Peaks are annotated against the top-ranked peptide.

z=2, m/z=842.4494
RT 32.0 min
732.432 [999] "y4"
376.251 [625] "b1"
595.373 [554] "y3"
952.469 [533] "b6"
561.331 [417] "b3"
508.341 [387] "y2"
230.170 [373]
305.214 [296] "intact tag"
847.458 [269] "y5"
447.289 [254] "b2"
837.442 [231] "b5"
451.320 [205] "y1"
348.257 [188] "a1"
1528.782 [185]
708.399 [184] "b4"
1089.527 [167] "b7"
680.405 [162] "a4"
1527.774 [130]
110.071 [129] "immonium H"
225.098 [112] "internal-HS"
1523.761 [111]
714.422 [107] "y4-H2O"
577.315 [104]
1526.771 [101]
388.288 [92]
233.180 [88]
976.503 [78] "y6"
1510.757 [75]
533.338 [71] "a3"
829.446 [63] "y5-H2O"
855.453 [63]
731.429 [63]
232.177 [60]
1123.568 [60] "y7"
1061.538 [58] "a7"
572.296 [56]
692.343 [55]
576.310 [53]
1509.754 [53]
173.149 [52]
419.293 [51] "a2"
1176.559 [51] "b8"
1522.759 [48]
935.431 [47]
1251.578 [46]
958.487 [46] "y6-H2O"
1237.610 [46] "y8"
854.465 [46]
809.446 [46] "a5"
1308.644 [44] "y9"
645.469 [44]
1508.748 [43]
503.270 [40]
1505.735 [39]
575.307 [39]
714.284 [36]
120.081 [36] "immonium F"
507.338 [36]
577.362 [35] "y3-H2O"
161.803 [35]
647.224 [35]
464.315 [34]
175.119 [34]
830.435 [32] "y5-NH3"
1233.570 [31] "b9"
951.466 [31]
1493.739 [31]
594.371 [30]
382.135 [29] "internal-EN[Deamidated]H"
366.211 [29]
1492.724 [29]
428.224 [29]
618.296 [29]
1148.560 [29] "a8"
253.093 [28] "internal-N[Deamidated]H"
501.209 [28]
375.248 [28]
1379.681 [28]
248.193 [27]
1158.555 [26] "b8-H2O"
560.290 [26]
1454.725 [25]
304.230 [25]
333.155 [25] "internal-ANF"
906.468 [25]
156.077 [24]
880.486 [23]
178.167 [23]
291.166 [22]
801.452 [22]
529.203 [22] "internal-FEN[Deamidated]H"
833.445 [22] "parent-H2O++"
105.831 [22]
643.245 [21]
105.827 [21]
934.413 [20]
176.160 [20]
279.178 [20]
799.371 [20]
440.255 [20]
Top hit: [TMTpro]-AANFEN[Deamidated]HSGK[TMTpro]
Est. probability: 99%
Calculated monoisotopic mass: 1682.8873 Da
Error: -1.8 ppm
Explained intensity: 69%
Bond coverage: 9 of 9
Organism: Homo sapiens
Precursor neutral mass: 1682.884 Da

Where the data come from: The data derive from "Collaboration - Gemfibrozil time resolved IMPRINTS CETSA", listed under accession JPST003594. The analysed material came from Homo sapiens. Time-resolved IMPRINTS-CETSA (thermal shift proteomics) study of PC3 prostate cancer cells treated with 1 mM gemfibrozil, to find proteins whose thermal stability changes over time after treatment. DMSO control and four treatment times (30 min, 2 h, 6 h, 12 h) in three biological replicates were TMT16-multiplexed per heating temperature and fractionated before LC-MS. Sample conditions: strain: PC3; fraction: 7. Proteolytic enzyme: trypsin. Instrument used: Q Exactive. Fragmentation used: HCD.